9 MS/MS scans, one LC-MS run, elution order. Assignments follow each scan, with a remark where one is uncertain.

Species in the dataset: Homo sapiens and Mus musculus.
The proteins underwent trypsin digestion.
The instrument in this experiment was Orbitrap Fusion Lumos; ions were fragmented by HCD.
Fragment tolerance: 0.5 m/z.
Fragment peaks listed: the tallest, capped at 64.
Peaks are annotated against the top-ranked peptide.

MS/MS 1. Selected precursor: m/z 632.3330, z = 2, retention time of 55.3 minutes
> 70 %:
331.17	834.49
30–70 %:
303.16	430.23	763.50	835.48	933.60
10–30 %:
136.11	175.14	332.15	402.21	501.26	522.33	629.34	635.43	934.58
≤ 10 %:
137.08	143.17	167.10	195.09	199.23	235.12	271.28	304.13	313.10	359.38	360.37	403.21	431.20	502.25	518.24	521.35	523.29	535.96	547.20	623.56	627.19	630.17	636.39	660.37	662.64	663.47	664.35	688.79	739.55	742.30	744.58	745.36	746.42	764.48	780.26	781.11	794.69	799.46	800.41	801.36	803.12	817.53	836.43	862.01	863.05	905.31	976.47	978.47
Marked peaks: -
Proposed peptide: not identified
Observed mass: 1262.651 Da

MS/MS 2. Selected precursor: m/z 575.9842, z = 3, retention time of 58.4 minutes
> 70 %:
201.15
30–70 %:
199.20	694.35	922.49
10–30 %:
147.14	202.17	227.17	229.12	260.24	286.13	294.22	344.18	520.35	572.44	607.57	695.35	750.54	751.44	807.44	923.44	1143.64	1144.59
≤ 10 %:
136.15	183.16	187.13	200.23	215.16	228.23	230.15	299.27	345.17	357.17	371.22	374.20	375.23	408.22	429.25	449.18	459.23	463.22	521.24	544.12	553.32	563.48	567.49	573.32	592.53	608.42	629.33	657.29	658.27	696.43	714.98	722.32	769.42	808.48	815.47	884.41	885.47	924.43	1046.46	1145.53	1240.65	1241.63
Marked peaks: -
Proposed peptide: unassigned
Observed mass: 1724.931 Da

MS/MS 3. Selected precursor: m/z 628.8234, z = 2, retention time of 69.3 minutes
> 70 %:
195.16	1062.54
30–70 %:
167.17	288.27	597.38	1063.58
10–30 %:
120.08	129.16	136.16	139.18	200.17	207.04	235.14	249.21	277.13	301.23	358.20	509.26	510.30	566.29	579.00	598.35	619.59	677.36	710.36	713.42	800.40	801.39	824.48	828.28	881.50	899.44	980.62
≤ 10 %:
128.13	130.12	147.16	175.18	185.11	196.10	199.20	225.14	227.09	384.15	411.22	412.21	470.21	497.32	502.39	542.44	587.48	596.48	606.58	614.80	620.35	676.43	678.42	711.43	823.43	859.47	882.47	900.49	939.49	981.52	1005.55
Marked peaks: -
Proposed peptide: unidentified
Observed mass: 1255.632 Da

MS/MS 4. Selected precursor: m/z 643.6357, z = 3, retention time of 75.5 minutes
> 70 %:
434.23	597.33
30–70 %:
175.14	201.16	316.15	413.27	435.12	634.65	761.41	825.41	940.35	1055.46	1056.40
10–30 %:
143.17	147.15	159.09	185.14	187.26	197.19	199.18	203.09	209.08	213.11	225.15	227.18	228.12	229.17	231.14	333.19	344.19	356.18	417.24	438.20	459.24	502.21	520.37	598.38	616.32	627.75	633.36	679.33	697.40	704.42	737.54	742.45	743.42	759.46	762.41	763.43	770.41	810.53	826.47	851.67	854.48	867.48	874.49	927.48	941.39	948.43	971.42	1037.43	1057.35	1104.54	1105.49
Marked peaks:
* 175.14 = y1
* 333.19 = y3
* 434.23 = y4
* 597.33 = y5
* 825.41 = y6
* 413.27 = y6++
* 940.35 = y7
* 1055.46 = y8
* 502.21 = b4
* 633.36 = b5
* 704.42 = b6
* 761.41 = b7
* 874.49 = b8
* 1104.54 = b10
* 229.17 = y2-NH3
* 316.15 = y3-NH3
* 417.24 = y4-NH3
* 1037.43 = y8-H2O
* 225.15 = b2-NH3
* 616.32 = b5-NH3
* 743.42 = b7-H2O
* 435.12 = y4 isotope
* 598.38 = y5 isotope
* 762.41 = b7 isotope
* 826.47 = y6 isotope
* 941.39 = y7 isotope
* 1056.40 = y8 isotope
* 1105.49 = b10 isotope
Proposed peptide: KLLM[Oxidation]MAGIDDC[Nethylmaleimide]YTSAR, probability 80%; alternatively KLLMM[Oxidation]AGIDDC[Nethylmaleimide]YTSAR, probability 15%
Observed mass: 1927.885 Da

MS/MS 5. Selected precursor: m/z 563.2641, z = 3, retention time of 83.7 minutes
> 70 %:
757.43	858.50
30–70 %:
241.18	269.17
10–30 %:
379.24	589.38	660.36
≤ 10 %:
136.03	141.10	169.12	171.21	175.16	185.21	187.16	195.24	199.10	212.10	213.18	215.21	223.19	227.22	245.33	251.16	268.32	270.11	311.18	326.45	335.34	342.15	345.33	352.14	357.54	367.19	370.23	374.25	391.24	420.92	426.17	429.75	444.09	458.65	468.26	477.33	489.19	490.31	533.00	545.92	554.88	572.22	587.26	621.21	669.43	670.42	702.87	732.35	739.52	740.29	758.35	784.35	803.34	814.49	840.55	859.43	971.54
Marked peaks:
* 175.16 = y1
* 345.33 = y3
* 669.43 = y6
* 335.34 = y6++
* 757.43 = b13++
* 670.42 = y6 isotope
Proposed peptide: C[Nethylmaleimide]LM[Oxidation]DQATDPNILGR, probability 90%
Formula: C69H114N20O25S2
Mass error: -0.0 ppm
Backbone bonds with an ion: 3 of 13
Observed mass: 1686.770 Da
Order not fixed by the main ion series: C1-D8, P9-I11, L12-G13

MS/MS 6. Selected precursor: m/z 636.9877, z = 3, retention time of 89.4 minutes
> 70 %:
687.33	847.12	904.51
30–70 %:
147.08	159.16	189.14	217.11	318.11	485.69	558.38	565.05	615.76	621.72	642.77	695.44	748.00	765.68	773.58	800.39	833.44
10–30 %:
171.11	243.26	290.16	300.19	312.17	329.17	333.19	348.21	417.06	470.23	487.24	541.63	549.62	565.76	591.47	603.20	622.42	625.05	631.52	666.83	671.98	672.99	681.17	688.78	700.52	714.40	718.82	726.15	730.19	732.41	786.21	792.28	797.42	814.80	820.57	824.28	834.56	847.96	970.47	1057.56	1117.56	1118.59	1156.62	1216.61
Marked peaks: -
Proposed peptide: no confident match
Observed mass: 1907.941 Da

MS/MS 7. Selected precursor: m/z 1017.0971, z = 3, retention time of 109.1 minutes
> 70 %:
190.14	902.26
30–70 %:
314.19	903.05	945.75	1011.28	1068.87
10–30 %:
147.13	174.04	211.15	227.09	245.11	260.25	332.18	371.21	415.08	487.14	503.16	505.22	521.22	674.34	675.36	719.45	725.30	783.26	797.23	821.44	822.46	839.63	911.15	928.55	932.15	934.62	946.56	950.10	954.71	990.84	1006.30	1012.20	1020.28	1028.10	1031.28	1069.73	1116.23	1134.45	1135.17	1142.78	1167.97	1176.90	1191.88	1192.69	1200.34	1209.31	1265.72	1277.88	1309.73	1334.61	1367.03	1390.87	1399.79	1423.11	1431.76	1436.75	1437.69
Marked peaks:
* 147.13 = y1
* 260.25 = y2
* 674.34 = y5
* 821.44 = y6
* 934.62 = y7
* 1436.75 = y11
* 797.23 = y12++
* 902.26 = y14++
* 945.75 = y15++
* 1068.87 = y17++
* 1134.45 = y18++
* 1191.88 = y19++
* 190.14 = b1
* 521.22 = b4
* 783.26 = b6
* 371.21 = y3-H2O
* 503.16 = b4-H2O
* 911.15 = b15-H2O++ or y22+++
Proposed peptide: [Acetyl]-M[Oxidation]EDSM[Oxidation]DMDMSPLRPQNYLFGC[Nethylmaleimide]ELK, probability 80%; alternatively [Acetyl]-MEDSM[Oxidation]DM[Oxidation]DMSPLRPQNYLFGC[Nethylmaleimide]ELK, probability 10%; alternatively [Acetyl]-M[Oxidation]EDSMDM[Oxidation]DMSPLRPQNYLFGC[Nethylmaleimide]ELK, probability 5%
Observed mass: 3048.269 Da

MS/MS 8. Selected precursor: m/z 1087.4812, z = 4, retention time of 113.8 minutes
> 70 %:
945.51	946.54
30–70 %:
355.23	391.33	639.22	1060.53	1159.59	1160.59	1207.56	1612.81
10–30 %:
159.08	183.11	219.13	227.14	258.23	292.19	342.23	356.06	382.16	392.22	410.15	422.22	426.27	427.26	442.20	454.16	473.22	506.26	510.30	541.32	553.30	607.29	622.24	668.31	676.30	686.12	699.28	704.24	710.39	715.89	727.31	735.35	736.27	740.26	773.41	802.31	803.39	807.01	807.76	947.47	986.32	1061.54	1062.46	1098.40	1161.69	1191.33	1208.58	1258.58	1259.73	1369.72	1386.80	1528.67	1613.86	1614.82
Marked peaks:
* 391.33 = y3
* 506.26 = y4
* 607.29 = y5
* 735.35 = y6
* 945.51 = y8
* 473.22 = y8++
* 1060.53 = y9
* 1159.59 = y10
* 1258.58 = y11
* 1386.80 = y12
* 1612.81 = y14
* 807.01 = y14++
* 219.13 = b2
* 382.16 = b3
* 510.30 = b4
* 639.22 = b5
* 802.31 = b6
* 1528.67 = b12
* 1369.72 = y12-NH3
* 622.24 = b5-NH3
* 159.08 = Imm-W
* 392.22 = y3 isotope
* 946.54 = y8 isotope
* 1061.54 = y9 isotope
* 1613.86 = y14 isotope
Proposed peptide: M[Oxidation]AYQEYPNSQNWPEDTNFC[Nethylmaleimide]FQPEQVVDPIQTDPFK, probability 90%
Formula: C195H272N46O64S2
Mass error: +1.7 ppm
Backbone bonds with an ion: 16 of 34
Observed mass: 4345.896 Da
Order not fixed by the main ion series: M1-A2, P7-W12, P13-Q21, P22-E23, P28-I29, P33-K35

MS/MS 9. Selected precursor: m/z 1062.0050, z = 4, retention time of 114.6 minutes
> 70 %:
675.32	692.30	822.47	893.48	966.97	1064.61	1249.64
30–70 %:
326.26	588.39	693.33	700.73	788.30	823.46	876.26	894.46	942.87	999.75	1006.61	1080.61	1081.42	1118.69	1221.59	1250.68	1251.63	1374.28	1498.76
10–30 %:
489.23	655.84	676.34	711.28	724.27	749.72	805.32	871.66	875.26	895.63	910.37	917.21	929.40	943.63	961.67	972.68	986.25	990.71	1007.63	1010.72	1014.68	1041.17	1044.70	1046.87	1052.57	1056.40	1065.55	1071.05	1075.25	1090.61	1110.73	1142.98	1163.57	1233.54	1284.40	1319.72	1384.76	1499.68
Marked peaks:
* 588.39 = y5
* 675.32 = y6
* 822.47 = y7
* 893.48 = y8
* 1006.61 = y9
* 1249.64 = y11
* 1014.68 = y19++
* 1374.28 = y26++
* 326.26 = b3
* 788.30 = b7
* 1163.57 = b10
* 942.87 = b26+++
* 1498.76 = b28++
* 999.75 = b28+++
* 1080.61 = b30+++
* 1221.59 = b22-H2O++
* 676.34 = y6 isotope
* 823.46 = y7 isotope
* 894.46 = y8 isotope
* 1007.63 = y9 isotope
* 1250.68 = y11 isotope
Proposed peptide: IPDLSM[Oxidation]DPYDGYDPSVLSHVLEGHGDAVWGLAFSPTSQR, probability 90%
Formula: C189H278N48O62S
Mass error: +2.6 ppm
Backbone bonds with an ion: 12 of 38
Observed mass: 4243.991 Da
Order not fixed by the main ion series: I1-D3, L4-D7, P8-D10, G11-D13, P14-V20, L21-D26, A27-V28, W29-G30, P35-R39